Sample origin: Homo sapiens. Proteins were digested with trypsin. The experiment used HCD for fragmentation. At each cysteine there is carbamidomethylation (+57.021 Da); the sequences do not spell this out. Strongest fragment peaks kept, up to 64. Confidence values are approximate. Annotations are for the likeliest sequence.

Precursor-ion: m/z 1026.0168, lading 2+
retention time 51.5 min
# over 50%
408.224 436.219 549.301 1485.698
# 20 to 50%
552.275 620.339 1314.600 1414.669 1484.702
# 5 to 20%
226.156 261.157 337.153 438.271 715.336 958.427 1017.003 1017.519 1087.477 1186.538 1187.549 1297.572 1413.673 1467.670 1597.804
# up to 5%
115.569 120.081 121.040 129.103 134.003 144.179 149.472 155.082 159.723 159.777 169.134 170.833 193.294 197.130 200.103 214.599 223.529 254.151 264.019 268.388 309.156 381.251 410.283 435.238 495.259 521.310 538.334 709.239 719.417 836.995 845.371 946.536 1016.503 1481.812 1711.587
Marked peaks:
261.157,y2
408.224,y3
495.259,y4
552.275,y5
715.336,y6
958.427,y8
1087.477,y9
1186.538,y10
1314.600,y11
1413.673,y12
1484.702,y13
1597.804,y14
200.103,b2
129.103,y1-H2O
1297.572,y11-NH3
1467.670,y13-NH3
337.153,b4-NH3
435.238,b5-H2O
436.219,b5-NH3
549.301,b6-NH3
620.339,b7-NH3
719.417,b8-NH3
946.536,b10-NH3
1016.503,parent-H2O^2
1017.003,parent-NH3^2
155.082,internal GP
169.134,internal PV-CO
197.130,internal PV
254.151,internal GPV
381.251,internal PVIA
120.081,immonium F
1187.549,y10 iso1
1414.669,y12 iso1
1485.698,y13 iso1
Sequence: QAGPVIAVQVENEYGSFNK picked at isotope +1 (fairly confident, 90%)
PTMs: none; Elemental formula: C91H140N24O30; Bonds covered: 13 of 18; From protein: Beta-galactosidase-1-like protein 3 (GLB1L3, Q8NCI6); Taxon: Homo sapiens; Stretches of unproven order: Q1-A2, G3-V5, N12-E13, N18-K19